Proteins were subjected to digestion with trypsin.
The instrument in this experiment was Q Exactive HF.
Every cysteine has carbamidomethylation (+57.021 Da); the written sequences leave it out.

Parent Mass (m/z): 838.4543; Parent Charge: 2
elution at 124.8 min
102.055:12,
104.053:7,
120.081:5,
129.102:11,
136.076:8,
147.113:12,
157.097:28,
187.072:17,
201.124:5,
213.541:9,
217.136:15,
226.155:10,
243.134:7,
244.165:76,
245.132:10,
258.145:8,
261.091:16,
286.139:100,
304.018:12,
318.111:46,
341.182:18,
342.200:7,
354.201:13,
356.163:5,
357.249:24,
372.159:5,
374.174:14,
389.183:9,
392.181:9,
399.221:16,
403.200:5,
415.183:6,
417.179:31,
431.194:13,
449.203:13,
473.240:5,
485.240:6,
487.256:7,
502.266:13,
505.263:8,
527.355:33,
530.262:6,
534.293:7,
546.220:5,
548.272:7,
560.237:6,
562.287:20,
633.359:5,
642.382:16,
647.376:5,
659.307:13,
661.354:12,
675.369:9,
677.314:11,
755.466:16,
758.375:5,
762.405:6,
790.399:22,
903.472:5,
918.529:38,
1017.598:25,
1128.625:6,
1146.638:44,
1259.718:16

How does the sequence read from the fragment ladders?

At charge 2+, a precursor m/z of 838.4543 gives a neutral mass of 1674.894 Da.

y series, C-terminal end first, starting from the mass of water plus a proton (19.018):
y1 147.113: +128.095 = K
y2 244.165: +97.052 = P
y3 357.249: +113.084 = L/I
y5 527.355: +170.106 = maybe A + V, or G + L/I; order not shown
y6 642.382: +115.027 = D
y7 755.466: +113.084 = L/I
y8 918.529: +163.063 = Y
y9 1017.598: +99.069 = V
y10 1146.638: +129.040 = E
y11 1259.718: +113.080 = L/I
The whole peptide (MH+) lies 416.18 above the last y ion, matching a gap of unknown composition

Start at 1.007 (a proton) and follow the b series from the N-terminus:
b 157.097: +156.090 = maybe R, or G + V; order not shown
b 286.139: +129.042 = E
b 417.179: +131.040 = M
b 530.262: +113.083 = L/I
b 659.307: +129.045 = E
b 758.375: +99.068 = V

What the steps support is (156.090 Da)EMLEVYLD(170.106 Da)LPK; they leave the rest open. Read L as L or I.

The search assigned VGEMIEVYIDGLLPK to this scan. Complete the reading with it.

156.090: VG, 156.090 by calculation
170.106: GL, 170.106 by calculation
Total: 1674.890 Da calculated, 1674.894 Da from the precursor.

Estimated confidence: 0.99
Fragment assignments:
m/z 286.14: b3
m/z 244.17: y2
m/z 318.11: internal-GEM
m/z 1146.64: y10
m/z 918.53: y8
m/z 527.36: y5
m/z 417.18: b4
m/z 157.10: b2
m/z 1017.60: y9
m/z 357.25: y3
m/z 187.07: internal-GE
m/z 1259.72: y11
m/z 755.47: y7
m/z 399.22: internal-IDGL
m/z 642.38: y6
m/z 261.09: internal-EM
m/z 217.14: internal-MI-CO
m/z 374.17: internal-EMI
m/z 659.31: b6
m/z 502.27: a5
m/z 431.19: internal-GEMI
m/z 449.20: internal-YIDG
m/z 147.11: y1
m/z 102.06: imm. E
m/z 129.10: a2
m/z 226.16: y2-H2O
m/z 245.13: internal-MI
m/z 392.18: internal-EVY
m/z 389.18: a4
m/z 258.15: a3
m/z 136.08: imm. Y
m/z 505.26: internal-IEVY
m/z 104.05: imm. M
m/z 342.20: internal-IEV
m/z 243.13: internal-IE
m/z 1128.63: y10-H2O
m/z 530.26: b5
m/z 758.38: b7
m/z 356.16: internal-EMI-H2O
m/z 473.24: internal-MIEV